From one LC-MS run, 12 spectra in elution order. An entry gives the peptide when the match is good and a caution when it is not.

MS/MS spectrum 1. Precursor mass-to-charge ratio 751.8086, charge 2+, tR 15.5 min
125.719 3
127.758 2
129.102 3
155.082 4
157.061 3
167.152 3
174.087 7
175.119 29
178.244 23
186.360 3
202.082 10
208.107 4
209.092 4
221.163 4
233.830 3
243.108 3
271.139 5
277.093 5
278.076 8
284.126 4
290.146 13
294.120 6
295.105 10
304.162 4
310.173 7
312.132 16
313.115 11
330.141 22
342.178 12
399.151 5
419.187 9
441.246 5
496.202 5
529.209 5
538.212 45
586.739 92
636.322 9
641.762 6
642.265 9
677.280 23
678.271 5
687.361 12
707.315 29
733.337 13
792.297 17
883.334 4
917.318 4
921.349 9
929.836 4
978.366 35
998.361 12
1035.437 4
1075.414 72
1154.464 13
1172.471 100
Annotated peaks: y1 +R = 175.12, y2 +D = 290.15, y3 +E = 419.19, y5 +EE = 677.28, y6 +D = 792.30, y7 +E = 921.35, y8 +G = 978.37, y9 +P = 1075.41, y9++ = 538.21, y10 +P = 1172.47, y10++ = 586.74, b2 +NS = 202.08, b3 +Q = 330.14, y9-H2O++ = 529.21, y10-H2O = 1154.46, y11-H2O++ = 641.76, b3-H2O = 312.13, b3-NH3 = 313.12, a2 = 174.09, int(PG) = 155.08, int(PGE) = 284.13, int(PGED) = 399.15, int(PPGED) = 496.20, y11-H2O++ M+1 = 642.27
Rank 1: NSQPPGEDEEEDR isolated at M+1
How sure: confident
Modifications: none | Bond coverage: 10 of 12 | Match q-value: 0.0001 | Stretches of unproven order: N1-S2

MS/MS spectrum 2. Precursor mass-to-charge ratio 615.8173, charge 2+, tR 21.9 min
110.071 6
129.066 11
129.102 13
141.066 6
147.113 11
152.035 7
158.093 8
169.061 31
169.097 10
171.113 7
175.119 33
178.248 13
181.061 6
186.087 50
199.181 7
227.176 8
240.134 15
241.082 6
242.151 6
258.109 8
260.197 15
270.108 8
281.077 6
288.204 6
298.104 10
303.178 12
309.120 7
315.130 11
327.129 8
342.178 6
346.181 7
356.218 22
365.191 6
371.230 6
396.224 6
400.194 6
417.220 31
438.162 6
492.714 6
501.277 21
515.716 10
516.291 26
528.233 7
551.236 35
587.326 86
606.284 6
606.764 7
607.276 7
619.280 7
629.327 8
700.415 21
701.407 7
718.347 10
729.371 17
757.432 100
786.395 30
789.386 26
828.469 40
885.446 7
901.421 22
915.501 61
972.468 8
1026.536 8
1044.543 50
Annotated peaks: y1 +R = 175.12, y3 +NG = 346.18, y4 +A = 417.22, y5 +V = 516.29, y6 +A = 587.33, y7 +I = 700.42, y8 +G = 757.43, y9 +A = 828.47, y10 +S = 915.50, y11 +E = 1044.54, b2 +GQ = 186.09, b3 +E = 315.13, y4-NH3 = 400.19, y11-H2O = 1026.54, b2-NH3 = 169.06, b3-NH3 = 298.10, a2 = 158.09, int(AG) = 129.07, int(GI) = 171.11, int(AGI) = 242.15, int(QE) = 258.11, int(VANG) = 342.18
Rank 1: GQESAGIAVANGR isolated at M+1
How sure: confident
Modifications: none | Bond coverage: 10 of 12 | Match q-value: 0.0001 | Stretches of unproven order: G1-Q2, N11-G12

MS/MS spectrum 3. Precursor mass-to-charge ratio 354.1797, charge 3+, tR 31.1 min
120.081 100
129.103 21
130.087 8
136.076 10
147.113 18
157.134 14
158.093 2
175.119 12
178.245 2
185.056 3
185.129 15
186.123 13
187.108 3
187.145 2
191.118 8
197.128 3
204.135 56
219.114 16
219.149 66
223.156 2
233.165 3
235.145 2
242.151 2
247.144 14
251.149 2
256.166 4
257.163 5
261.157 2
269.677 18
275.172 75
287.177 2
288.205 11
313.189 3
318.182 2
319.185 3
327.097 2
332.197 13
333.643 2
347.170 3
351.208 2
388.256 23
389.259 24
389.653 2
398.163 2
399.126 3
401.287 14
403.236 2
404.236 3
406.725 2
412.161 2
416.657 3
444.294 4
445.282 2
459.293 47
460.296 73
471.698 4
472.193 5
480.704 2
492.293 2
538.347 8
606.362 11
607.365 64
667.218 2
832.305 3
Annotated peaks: y1 +R = 175.12, y2 +L = 288.21, y3 +I = 401.29, y4 +H = 538.35, y4++ = 269.68, y5++ +Y = 351.21, y1-NH3 = 158.09, y6-H2O++ = 406.73, imm. Y = 136.08
Rank 1: DNEYHILR isolated at M+1
How sure: likely

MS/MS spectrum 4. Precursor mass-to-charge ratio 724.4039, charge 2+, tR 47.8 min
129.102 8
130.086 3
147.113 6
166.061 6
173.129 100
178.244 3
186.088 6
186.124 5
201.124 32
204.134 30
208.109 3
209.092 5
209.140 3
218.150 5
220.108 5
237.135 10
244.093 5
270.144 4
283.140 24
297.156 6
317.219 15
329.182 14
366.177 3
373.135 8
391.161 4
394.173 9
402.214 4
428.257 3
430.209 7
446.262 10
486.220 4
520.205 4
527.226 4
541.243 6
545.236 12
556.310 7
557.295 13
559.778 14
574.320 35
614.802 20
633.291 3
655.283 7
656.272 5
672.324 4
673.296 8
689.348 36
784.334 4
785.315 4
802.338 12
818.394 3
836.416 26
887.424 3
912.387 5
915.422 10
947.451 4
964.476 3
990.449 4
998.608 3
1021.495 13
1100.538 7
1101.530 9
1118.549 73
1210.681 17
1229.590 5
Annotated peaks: none made
Rank 1: no confident match

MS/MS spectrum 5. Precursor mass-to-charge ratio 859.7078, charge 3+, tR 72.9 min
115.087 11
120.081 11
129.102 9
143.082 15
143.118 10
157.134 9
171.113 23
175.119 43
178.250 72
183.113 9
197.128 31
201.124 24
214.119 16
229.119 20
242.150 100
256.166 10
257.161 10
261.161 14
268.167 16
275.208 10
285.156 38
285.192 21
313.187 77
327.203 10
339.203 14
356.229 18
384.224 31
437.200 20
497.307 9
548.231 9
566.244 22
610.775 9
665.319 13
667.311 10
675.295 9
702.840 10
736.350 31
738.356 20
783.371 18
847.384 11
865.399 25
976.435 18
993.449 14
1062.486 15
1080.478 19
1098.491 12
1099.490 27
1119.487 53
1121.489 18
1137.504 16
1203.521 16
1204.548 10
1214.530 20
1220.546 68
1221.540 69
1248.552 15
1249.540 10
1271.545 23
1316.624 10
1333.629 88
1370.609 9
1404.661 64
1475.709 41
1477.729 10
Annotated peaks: y2 +KK = 275.21, y6 = 783.37, y9 +GC(cam)V = 1099.49, y10 +N(deam) = 1214.53, y11 +G = 1271.55, y12 +V = 1370.61, b2 +ID = 229.12, y1-H2O = 129.10, a2 = 201.12, imm. F = 120.08
Rank 1: IDETQANFC(cam)QVGN(deam)GC(cam)VFDMDKK
How sure: probable
Modifications: carbamidomethylation on C9, deamidation on N13 and carbamidomethylation on C15 | Mass error: +1.3 ppm | Bond coverage: 7 of 21 | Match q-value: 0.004 | Protein: Global transcriptional regulator CodY (codY, Q2RJP4) | Stretches of unproven order: I1-D2, E3-Q10, G14-V16, F17-D20

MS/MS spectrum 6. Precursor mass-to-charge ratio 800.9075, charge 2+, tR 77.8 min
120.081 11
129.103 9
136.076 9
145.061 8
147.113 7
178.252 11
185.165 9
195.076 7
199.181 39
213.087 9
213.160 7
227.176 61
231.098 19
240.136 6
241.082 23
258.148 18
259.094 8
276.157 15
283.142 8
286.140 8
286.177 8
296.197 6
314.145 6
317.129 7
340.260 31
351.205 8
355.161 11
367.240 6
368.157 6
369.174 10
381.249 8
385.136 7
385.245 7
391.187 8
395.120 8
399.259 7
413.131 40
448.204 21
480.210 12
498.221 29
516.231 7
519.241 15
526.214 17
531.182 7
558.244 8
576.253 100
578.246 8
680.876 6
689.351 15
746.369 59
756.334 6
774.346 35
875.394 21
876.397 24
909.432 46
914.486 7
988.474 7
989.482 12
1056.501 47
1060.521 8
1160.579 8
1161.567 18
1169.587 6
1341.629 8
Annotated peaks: none made
Rank 1: none found

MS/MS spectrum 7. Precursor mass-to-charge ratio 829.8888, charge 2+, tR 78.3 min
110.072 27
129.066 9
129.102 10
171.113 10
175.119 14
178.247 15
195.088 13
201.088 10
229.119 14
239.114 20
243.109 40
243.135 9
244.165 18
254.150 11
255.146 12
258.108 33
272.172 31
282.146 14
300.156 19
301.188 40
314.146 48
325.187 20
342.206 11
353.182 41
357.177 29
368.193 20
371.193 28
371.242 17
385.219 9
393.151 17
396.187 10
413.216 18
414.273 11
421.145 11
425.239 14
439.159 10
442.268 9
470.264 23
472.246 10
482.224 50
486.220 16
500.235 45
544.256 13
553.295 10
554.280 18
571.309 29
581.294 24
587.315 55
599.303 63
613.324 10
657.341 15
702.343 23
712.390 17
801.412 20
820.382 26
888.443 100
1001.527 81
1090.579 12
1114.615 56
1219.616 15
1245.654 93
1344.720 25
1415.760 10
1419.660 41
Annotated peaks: y2 +PK = 244.17, y3 +G = 301.19, y4 +I = 414.27, y10 = 1090.58, y11 +E = 1219.62, b4 = 439.16, y1-H2O = 129.10, b4-H2O = 421.15, precursor-H2O++ = 820.38, imm. H = 110.07
Rank 1: EDGHEDDVFSLIGPK isolated at M+1
How sure: likely

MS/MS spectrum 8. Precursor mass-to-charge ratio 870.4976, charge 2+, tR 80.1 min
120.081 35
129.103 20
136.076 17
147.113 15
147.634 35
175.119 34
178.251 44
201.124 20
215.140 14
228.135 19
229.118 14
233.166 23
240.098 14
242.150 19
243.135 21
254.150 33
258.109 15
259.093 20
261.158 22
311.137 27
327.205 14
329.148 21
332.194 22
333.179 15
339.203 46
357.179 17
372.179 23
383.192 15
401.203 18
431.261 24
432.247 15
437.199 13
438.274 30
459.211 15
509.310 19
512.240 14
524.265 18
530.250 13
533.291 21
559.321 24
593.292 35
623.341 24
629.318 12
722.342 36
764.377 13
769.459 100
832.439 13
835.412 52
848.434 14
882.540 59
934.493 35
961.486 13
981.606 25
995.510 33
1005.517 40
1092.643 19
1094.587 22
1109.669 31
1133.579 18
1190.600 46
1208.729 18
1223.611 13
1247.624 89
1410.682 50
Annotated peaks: y1 +K = 147.11, y2 +N = 261.16, y3 +A = 332.19, y4 +V = 431.26, y5 +Q = 559.32, y7 +PI = 769.46, y8 +L = 882.54, y9 +V = 981.61, y10 +Q = 1109.67, y11 +V = 1208.73, b4 = 401.20, b5 +E = 530.25, b6 +V = 629.32, y1-H2O = 129.10, y10-NH3 = 1092.64, b3-H2O = 254.15, b4-H2O = 383.19, b5-H2O = 512.24, int(VQV) = 327.21, int(PIQ) = 339.20, int(EVQ) = 357.18, int(LEE) = 372.18, int(QVLP) = 438.27, int(SLEE) = 459.21, int(PIQVA) = 509.31
Rank 1: ASLEEVQVLPIQVANK isolated at M+2
How sure: confident
Modifications: none | Bond coverage: 11 of 15 | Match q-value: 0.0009 | Stretches of unproven order: A1-E4, P10-I11

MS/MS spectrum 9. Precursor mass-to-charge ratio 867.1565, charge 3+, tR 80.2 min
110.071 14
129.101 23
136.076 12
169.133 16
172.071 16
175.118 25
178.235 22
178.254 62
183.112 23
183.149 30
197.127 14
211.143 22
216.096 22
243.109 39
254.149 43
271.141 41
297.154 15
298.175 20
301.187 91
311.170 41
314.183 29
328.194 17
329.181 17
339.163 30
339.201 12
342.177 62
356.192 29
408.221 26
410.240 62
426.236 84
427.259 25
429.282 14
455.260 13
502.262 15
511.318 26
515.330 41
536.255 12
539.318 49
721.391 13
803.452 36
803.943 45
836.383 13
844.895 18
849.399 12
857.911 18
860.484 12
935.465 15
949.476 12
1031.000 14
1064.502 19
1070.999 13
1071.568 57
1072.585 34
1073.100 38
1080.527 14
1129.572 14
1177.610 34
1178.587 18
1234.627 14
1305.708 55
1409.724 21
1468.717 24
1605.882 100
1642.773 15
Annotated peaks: y3 +PGK = 301.19, y4 +K = 429.28, y15 = 1605.88, y15++ = 803.45, y20++ = 1072.59, b3 +VGN = 271.14, b4 +A = 342.18, b5 +L = 455.26, a2 = 129.10, a4 = 314.18, int(GNA) = 243.11, int(PVG) = 254.15, int(PLS) = 298.18, int(LSQ-H2O) = 311.17, int(LSQ) = 329.18, int(QIP) = 339.20, int(GNAL) = 356.19, int(PLSQ) = 426.24, int(PLSQI) = 539.32, imm. H = 110.07
Rank 1: VGNALPLSQIPVGTMVHNVELKPGK isolated at M+1
How sure: probable
Modifications: none | Bond coverage: 6 of 24 | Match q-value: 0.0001 | Protein: Large ribosomal subunit protein uL2 (rplB, Q2RFQ0) | Stretches of unproven order: V1-N3, P6-I10, P11-L21, P23-K25

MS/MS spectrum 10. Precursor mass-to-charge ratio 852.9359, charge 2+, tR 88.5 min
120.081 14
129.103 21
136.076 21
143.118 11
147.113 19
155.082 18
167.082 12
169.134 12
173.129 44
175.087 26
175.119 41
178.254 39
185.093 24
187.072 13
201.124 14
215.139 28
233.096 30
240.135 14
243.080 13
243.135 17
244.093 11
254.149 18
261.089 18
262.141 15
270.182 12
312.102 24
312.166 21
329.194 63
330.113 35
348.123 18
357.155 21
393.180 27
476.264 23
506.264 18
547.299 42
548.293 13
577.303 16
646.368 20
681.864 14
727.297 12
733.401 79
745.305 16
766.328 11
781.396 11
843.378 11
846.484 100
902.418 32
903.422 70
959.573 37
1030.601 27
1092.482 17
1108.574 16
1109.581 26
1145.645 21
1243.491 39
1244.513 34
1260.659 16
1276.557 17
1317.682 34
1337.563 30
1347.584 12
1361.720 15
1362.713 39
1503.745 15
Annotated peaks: y1 +R = 175.12, y3 +PG = 329.19, y4 +F = 476.26, y5 +A = 547.30, y6 +V = 646.37, y7 +S = 733.40, y8 +I = 846.48, y9 +I = 959.57, y10 +A = 1030.60, y12 +DD = 1260.66, y13 +G = 1317.68, y15 +GE = 1503.75, b2 +IS = 201.12, b8 = 745.31, y3-NH3 = 312.17, b3-H2O = 240.14, b8-H2O = 727.30, a2 = 173.13, int(PG) = 155.08, int(GE) = 187.07, int(GEG) = 244.09, imm. F = 120.08
Rank 1: ISGEGDDAIISVAFPGR isolated at M+1
How sure: confident
Modifications: none | Bond coverage: 12 of 16 | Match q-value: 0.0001 | Stretches of unproven order: I1-S2, G3-E4, P15-G16

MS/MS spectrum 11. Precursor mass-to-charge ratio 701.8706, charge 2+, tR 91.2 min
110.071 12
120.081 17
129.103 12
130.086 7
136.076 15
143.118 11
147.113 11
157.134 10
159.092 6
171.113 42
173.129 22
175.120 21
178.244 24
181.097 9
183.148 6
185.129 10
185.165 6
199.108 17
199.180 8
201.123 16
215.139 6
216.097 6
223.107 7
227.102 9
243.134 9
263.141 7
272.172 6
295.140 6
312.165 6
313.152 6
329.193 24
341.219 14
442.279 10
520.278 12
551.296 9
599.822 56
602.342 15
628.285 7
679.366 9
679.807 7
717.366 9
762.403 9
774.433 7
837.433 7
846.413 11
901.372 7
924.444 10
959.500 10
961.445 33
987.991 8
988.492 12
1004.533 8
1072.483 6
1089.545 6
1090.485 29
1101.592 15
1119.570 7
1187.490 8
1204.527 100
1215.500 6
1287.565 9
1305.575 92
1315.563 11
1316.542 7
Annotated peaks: y1 +R = 175.12, y4 +QWI = 602.34, y5 +D = 717.37, y6 +E = 846.41, y7 +L = 959.50, b2 +SI = 201.12, a2 = 173.13, imm. W = 159.09
Rank 1: SILELEDQWIR isolated at M+1
How sure: probable
Modifications: none | Bond coverage: 6 of 10 | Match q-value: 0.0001 | Stretches of unproven order: S1-I2, L3-E4, Q8-I10

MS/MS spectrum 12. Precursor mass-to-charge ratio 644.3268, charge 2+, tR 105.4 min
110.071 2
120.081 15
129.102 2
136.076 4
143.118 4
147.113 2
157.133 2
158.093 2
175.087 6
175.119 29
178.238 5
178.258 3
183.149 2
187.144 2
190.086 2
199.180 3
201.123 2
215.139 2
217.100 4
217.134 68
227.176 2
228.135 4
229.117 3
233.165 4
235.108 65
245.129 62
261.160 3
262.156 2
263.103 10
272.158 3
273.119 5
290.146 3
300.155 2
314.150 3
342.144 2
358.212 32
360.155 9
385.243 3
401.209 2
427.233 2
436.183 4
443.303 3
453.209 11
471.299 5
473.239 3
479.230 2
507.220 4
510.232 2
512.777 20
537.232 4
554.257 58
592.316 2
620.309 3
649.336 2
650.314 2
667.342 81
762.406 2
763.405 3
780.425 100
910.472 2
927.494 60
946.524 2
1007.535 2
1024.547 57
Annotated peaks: y1 +R = 175.12, y2 +D = 290.15, y3 +Y = 453.21, y4 +T = 554.26, y5 +I = 667.34, y6 +L = 780.43, y7 +F = 927.49, y8 +P = 1024.55, y8++ = 512.78, b2 +DF = 263.10, b3 +P = 360.16, b4 +F = 507.22, b5 +L = 620.31, y1-NH3 = 158.09, y2-NH3 = 273.12, y3-NH3 = 436.18, y4-NH3 = 537.23, y5-H2O = 649.34, y5-NH3 = 650.31, y6-NH3 = 763.41, y7-NH3 = 910.47, b3-H2O = 342.14, a2 = 235.11, a4 = 479.23, a5 = 592.32, int(IT-CO) = 187.14, int(LI-CO) = 199.18, int(IT) = 215.14, int(FP-CO) = 217.13, int(LI) = 227.18, int(FL-CO) = 233.17, int(FP) = 245.13, int(FL) = 261.16, int(PFL) = 358.21, int(PFLI) = 471.30, imm. F = 120.08, imm. Y = 136.08
Rank 1: DFPFLITYDR isolated at M+1
How sure: confident
Modifications: none | Bond coverage: 8 of 9 | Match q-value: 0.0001 | Protein: AAA+ ATPase domain-containing protein (Moth_0638, Q2RKS3) | Stretches of unproven order: D1-F2

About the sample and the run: Derived from Moorella thermoacetica ATCC 39073. Conditions of this sample: strain: ATCC 39073. Cleavage enzyme: trypsin. MS instrument: Orbitrap Fusion Lumos | fragmentation: HCD.